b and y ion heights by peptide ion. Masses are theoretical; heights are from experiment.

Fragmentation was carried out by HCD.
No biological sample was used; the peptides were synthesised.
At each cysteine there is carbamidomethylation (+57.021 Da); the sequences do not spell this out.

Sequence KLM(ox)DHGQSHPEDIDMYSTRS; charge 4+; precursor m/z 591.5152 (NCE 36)
106.05	39	y_1+
225.62	18	y_4++
242.19	15	b_2+
262.15	27	y_2+
307.15	79	y_5++
321.16	23	b_5++
349.67	7	b_6++
363.20	237	y_3+
372.67	7	y_6++
389.22	12	b_3+
413.70	7	b_7++
426.20	28	b_11+++
450.23	999	y_4+
464.54	178	b_12+++
504.25	58	b_4+
525.74	99	b_9++
540.58	94	b_14+++
574.27	14	b_10++
613.29	691	y_5+
638.79	46	b_11++
641.31	25	b_5+
657.29	28	y_11++
696.30	237	b_12++
698.33	20	b_6+
744.33	185	y_6+
752.85	51	b_13++
753.34	40	b_19+++
810.36	353	b_14++
826.39	16	b_7+
859.36	108	y_7+
861.87	15	y_15++
875.88	42	b_15++
913.42	16	b_8+
972.45	11	y_8+
1050.48	55	b_9+
1087.47	18	y_9+
1216.52	8	y_10+

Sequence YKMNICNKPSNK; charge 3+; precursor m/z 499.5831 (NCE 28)
147.11	36	y_1+
223.12	13	y_4++
261.16	19	y_2+
287.17	9	y_5++
292.17	127	b_2+
325.67	3	b_5++
344.19	6	y_6++
348.19	16	y_3+
405.69	4	b_6++
423.21	35	b_3+
424.21	42	y_7++
445.24	362	y_4+
480.75	54	y_8++
526.75	10	b_8++
537.25	30	b_4+
537.77	146	y_9++
573.34	30	y_5+
603.29	999	y_10++
618.80	7	b_10++
650.33	52	b_5+
667.34	252	y_11++
675.82	25	b_11++
687.38	67	y_6+
810.36	14	b_6+
847.41	82	y_7+
924.41	19	b_7+
960.49	37	y_8+
1052.50	9	b_8+
1074.54	11	y_9+

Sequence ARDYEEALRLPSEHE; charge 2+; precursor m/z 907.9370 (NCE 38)
148.06	78	y_1+
228.15	250	b_2+
285.12	999	y_2+
343.17	505	b_3+
414.16	122	y_3+
501.19	57	y_4+
506.24	71	b_4+
552.78	351	b_9++
598.25	603	y_5+
609.32	63	b_10++
635.28	279	b_5+
711.33	268	y_6+
736.85	50	y_12++
764.32	256	b_6+
765.88	615	b_13++
834.41	403	b_14++
835.36	235	b_7+
867.43	98	y_7+
872.42	63	y_14++
948.44	166	b_8+
980.52	103	y_8+
1051.55	267	y_9+
1104.54	58	b_9+
1180.60	256	y_10+
1309.64	162	y_11+
1472.70	163	y_12+
1587.73	176	y_13+